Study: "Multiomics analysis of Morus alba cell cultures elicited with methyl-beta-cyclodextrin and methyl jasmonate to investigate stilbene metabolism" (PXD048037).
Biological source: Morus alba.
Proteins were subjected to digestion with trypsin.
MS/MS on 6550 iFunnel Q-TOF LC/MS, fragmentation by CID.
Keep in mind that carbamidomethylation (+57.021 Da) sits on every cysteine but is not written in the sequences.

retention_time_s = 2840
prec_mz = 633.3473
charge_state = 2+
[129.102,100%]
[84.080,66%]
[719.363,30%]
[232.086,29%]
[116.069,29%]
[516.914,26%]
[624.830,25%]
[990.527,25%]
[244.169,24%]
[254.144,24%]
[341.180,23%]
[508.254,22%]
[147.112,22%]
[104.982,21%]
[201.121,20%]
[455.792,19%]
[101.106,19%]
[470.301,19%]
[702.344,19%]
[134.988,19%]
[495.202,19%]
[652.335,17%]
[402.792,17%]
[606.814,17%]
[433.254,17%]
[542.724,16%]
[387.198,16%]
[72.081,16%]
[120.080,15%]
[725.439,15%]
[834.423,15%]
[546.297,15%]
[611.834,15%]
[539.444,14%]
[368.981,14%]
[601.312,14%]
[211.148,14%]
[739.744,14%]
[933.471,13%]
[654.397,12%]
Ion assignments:
Imm-V 72.081
Imm-K-NH3 84.080
a1+ 101.106
Imm-F 120.080
y1-H2O+ 129.102
y1+ 147.112
y2+ 244.169
y3-NH3+ 341.180
precursor-NH3++ 624.830
y7+ 834.423
y9+ 990.527
Candidate peptides:
  KFGVTEFVNPK 0.70